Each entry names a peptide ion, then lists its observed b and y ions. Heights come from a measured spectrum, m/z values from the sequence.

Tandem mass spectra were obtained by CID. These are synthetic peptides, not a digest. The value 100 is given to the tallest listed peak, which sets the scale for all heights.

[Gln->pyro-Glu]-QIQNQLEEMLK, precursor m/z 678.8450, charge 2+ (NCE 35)
225.1234 (7) [b_2] / 260.1969 (11) [y_2] / 325.1649 (5) [y_5++] / 353.1819 (28) [b_3] / 381.7069 (5) [y_6++] /
391.2374 (19) [y_3] / 467.2249 (12) [b_4] / 502.7577 (10) [y_8++] / 520.2800 (61) [y_4] / 566.7870 (58) [y_9++] /
595.2834 (72) [b_5] / 623.3290 (19) [y_10++] / 649.3225 (100) [y_5] / 708.3675 (48) [b_6] / 762.4066 (66) [y_6] /
837.4101 (32) [b_7] / 890.4652 (15) [y_7] / 966.4527 (18) [b_8] / 1004.5081 (41) [y_8] / 1097.4932 (22) [b_9] /
1210.5773 (47) [b_10]

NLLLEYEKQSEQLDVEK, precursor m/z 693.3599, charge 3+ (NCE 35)
228.1343 (5) [b_2] / 276.1554 (2) [y_2] / 341.2183 (21) [b_3] / 366.2003 (2) [y_6++] / 375.2238 (4) [y_3] /
430.7216 (2) [y_7++] / 454.3024 (8) [b_4] / 474.2376 (3) [y_8++] / 490.2508 (11) [y_4] / 502.2766 (3) [b_8++] /
538.2669 (3) [y_9++] / 566.3058 (5) [b_9++] / 583.3450 (6) [b_5] / 602.3144 (10) [y_10++] / 603.3348 (18) [y_5] /
609.8219 (10) [b_10++] / 666.8357 (11) [y_11++] / 674.3432 (22) [b_11++] / 731.3934 (20) [y_6] / 738.3724 (16) [b_12++] /
746.4083 (3) [b_6] / 748.3674 (19) [y_12++] / 794.9145 (14) [b_13++] / 812.8887 (42) [y_13++] / 852.4280 (7) [b_14++] /
860.4360 (13) [y_7] / 869.4307 (91) [y_14++] / 875.4509 (3) [b_7] / 901.9622 (9) [b_15++] / 925.9727 (100) [y_15++] /
947.4680 (3) [y_8] / 966.4835 (10) [b_16++] / 1003.5459 (2) [b_8] / 1131.6045 (1) [b_9] / 1347.6791 (2) [b_11]

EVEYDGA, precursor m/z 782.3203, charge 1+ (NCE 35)
229.1183 (1) [b_2] / 262.1034 (4) [y_3] / 358.1609 (18) [b_3] / 425.1667 (33) [y_4] / 521.2242 (28) [b_4] /
554.2093 (35) [y_5] / 636.2512 (100) [b_5] / 653.2777 (10) [y_6] / 693.2726 (32) [b_6]

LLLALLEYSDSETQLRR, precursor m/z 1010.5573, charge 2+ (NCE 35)
340.2595 (3) [b_3] / 411.2966 (12) [b_4] / 524.3807 (13) [b_5] / 572.3627 (2) [y_4] / 627.8073 (14) [y_10++] /
637.4647 (6) [b_6] / 673.4104 (12) [y_5] / 692.3286 (2) [y_11++] / 748.8706 (4) [y_12++] / 766.5073 (8) [b_7] /
802.4530 (1) [y_6] / 805.4127 (4) [y_13++] / 840.9312 (7) [y_14++] / 889.4850 (100) [y_7] / 897.4733 (5) [y_15++] /
929.5706 (11) [b_8] / 954.0153 (2) [y_16++] / 1016.6027 (1) [b_9] / 1091.5439 (3) [y_9] / 1131.6296 (8) [b_10] /
1218.6616 (1) [b_11] / 1254.6073 (9) [y_10] / 1347.7042 (1) [b_12] / 1383.6499 (3) [y_11] / 1496.7340 (3) [y_12] /
1845.9956 (11) [b_16]